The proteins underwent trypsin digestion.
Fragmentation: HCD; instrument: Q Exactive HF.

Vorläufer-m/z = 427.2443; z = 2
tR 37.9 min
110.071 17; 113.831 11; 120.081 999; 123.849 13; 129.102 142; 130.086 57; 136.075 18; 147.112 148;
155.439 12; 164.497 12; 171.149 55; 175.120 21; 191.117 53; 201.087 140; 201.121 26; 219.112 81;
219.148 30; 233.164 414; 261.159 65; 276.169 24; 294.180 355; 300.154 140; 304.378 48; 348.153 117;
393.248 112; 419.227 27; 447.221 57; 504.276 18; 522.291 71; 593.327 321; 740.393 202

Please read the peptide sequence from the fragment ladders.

Precursor neutral mass is 852.474 Da (m/z 427.2443, charge state 2+).

For the y series, read from the C-terminus and start from water plus a proton (19.018):
y1 147.112: +128.094 = K
y2 294.180: +147.068 = F
y3 393.248: +99.068 = V
y4 522.291: +129.043 = E
y5 593.327: +71.036 = A
y6 740.393: +147.066 = F
Between the last y ion and the whole peptide (MH+): 113.09 = L/I

matched_peptide = LFAEVFK; calculated_mass = 852.475 Da. The ladders do not distinguish L from I.

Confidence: 0.99
What each peak is:
147.112: y(1)
294.180: y(2)
393.248: y(3)
522.291: y(4)
593.327: y(5)
740.393: y(6)
261.159: b(2)
129.102: y(1)-H2O
130.086: y(1)-NH3
276.169: y(2)-H2O
504.276: y(4)-H2O
233.164: a(2)
191.117: internal FA-CO
201.087: internal AE
219.112: internal FA
300.154: internal AEV
348.153: internal FAE
447.221: internal FAEV
120.081: imm. F